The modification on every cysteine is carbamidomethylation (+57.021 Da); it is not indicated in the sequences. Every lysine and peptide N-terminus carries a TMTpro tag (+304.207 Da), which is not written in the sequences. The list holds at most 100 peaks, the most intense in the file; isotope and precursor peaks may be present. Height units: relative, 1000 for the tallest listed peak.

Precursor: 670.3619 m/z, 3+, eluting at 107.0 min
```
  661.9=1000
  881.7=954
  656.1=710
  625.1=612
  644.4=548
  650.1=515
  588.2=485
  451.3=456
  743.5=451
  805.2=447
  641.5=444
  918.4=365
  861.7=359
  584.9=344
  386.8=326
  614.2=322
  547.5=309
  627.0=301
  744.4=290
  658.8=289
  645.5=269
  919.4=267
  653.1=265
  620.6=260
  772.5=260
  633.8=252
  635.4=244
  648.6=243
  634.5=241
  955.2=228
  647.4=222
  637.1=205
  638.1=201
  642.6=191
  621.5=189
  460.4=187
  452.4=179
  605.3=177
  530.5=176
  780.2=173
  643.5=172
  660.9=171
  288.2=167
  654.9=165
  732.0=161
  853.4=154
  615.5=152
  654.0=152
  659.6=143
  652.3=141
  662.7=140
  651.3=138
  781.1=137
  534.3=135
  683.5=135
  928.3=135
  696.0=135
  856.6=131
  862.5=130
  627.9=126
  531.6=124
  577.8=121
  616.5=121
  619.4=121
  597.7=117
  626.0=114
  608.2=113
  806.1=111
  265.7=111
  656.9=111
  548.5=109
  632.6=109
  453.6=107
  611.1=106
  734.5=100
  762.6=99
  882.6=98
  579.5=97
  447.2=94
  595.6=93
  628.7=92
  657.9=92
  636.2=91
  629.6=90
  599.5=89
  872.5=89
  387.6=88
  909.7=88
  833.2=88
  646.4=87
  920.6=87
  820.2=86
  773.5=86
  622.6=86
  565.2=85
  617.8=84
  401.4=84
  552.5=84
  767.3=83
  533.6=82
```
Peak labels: 288.2 y2, 401.4 y3, 447.2 b2, 530.5 y4, 534.3 b3, 552.5 y9²⁺, 644.4 y5, 645.5 y5 iso1, 647.4 b4, 683.5 b11²⁺, 734.5 b5, 743.5 y6, 805.2 b13²⁺, 856.6 y7, 861.7 b14²⁺, 918.4 b15²⁺
Best match: AASLSGDCSLVNELLR
Posterior probability: 0.90
Formula: C78[13C]7H146N22[15N]2O29S
Calculated monoisotopic mass: 2008.0584 Da
Explained intensity: 18%
Cleavages seen: 12 of 15
Order not fixed by the main ion series: A1-A2, G6-D7, C8-S9

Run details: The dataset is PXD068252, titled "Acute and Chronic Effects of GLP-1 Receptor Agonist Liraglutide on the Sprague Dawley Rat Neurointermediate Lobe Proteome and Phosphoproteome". The biological material was derived from Rattus norvegicus. Recorded for this sample: material: neurointermediate lobe of pituitary; strain: Sprague Dawley; fraction: 10. Digest: trypsin. For these measurements the instrument was Orbitrap Fusion Lumos and fragmentation was done by CID. Low-resolution MS/MS; allow 0.5 m/z on fragment masses.